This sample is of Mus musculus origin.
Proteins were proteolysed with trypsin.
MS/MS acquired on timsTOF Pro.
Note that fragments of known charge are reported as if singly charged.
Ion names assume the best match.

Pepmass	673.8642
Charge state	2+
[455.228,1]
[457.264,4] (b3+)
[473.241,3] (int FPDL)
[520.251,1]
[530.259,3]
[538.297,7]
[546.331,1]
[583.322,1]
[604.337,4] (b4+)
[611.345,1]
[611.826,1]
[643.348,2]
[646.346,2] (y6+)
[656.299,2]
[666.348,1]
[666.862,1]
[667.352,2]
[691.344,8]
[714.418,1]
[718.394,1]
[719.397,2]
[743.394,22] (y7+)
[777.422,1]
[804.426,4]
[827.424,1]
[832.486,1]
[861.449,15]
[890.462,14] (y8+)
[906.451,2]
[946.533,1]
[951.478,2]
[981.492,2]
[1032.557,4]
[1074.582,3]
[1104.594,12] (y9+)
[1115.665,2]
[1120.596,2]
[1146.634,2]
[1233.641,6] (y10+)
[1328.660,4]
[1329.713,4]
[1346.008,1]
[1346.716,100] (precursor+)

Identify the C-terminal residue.
K (lysine).

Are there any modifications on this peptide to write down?
Yes (hydroxyisobutyrylation on K3).

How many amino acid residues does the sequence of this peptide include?
It has 11 residues.

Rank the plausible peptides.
{"LEK(+86.04)FPDLAAEK": "probable, 90%"}

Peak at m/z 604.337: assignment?
The m/z 604.337 peak is b4+, meaning the first 4 residues (LEKF), charge 1+.

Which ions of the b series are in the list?
b3 and b4.